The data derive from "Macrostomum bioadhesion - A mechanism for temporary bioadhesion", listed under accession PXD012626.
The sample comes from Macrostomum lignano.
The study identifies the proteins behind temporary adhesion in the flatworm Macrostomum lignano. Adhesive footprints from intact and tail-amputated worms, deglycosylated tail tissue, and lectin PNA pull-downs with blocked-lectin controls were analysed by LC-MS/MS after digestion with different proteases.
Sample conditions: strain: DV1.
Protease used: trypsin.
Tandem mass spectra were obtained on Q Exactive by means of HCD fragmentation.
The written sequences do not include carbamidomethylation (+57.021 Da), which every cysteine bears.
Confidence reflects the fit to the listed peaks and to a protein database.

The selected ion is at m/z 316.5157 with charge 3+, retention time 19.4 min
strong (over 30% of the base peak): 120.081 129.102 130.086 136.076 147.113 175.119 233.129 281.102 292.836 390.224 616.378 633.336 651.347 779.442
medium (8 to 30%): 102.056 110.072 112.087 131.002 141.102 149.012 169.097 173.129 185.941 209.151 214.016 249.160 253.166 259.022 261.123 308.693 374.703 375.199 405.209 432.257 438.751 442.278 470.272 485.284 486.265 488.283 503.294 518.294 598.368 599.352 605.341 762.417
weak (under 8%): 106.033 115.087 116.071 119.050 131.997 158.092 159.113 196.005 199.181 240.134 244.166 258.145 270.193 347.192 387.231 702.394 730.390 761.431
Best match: APYIRAEK
Posterior probability: 99%
Molecular formula: C43H70N12O12
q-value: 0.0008
What each peak is:
y1 147.11
y3 347.19
y4 503.29
y5 616.38
y5++ 308.69
y6 779.44
y6++ 390.22
y7++ 438.75
y7+++ 292.84
b2 169.10
y1-H2O 129.10
y1-NH3 130.09
y2-H2O 258.15
y4-H2O 485.28
y4-NH3 486.27
y5-H2O 598.37
y5-NH3 599.35
y6-H2O 761.43
y6-NH3 762.42
a2 141.10
internal PY-CO 233.13
internal PY 261.12
internal IR 270.19
internal IRAE 470.27
internal PYIRAE 730.39
imm(E) 102.06
imm(R-NH3) 112.09
imm(Y) 136.08